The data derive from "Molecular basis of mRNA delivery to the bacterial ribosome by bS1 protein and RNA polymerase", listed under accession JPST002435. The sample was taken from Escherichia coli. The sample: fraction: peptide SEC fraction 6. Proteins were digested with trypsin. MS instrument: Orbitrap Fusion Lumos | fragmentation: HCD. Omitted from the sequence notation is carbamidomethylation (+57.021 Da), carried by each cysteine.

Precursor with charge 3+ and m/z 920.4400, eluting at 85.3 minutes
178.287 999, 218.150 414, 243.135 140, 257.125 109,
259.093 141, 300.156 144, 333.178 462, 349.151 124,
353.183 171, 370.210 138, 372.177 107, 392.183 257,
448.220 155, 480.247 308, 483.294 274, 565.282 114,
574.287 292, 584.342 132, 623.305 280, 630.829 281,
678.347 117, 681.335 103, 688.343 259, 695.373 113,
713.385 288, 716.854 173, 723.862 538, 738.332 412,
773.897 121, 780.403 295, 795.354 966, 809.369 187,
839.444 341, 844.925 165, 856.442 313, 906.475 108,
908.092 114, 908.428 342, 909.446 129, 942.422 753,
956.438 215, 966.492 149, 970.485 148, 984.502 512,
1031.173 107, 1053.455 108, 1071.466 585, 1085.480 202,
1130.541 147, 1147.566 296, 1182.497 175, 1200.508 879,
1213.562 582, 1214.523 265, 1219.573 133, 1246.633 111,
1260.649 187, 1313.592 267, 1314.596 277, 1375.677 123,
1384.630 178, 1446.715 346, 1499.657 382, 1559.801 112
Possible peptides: {"QQILTEE[Methyl]QYLDALEEFGDE[Methyl]FDAK": "85%"}
PTMs: methylation on E7 and methylation on E19
Chemical formula: C123H183N27O45
Bonds covered: 20 of 22
Precursor neutral mass: 2758.298 Da
Residues whose order the peaks leave open: A22-K23
Ion assignments:
- 218.150: y2
- 243.135: internal LE
- 257.125: b2
- 259.093: internal EE
- 300.156: internal LDA
- 333.178: y3
- 353.183: b3-NH3
- 370.210: b3
- 372.177: internal LEE
- 392.183: internal YLD
- 480.247: y4
- 483.294: b4
- 584.342: b5
- 623.305: y5
- 695.373: b6-H2O
- 713.385: b6
- 738.332: y6
- 795.354: y7
- 856.442: b7
- 942.422: y8
- 966.492: b8-H2O
- 984.502: b8
- 1053.455: y9-H2O
- 1071.466: y9
- 1130.541: b9-NH3
- 1147.566: b9
- 1182.497: y10-H2O
- 1200.508: y10
- 1260.649: b10
- 1313.592: y11
- 1314.596: y11 isotope
- 1375.677: b11
- 1384.630: y12
- 1446.715: b12
- 1499.657: y13
- 1559.801: b13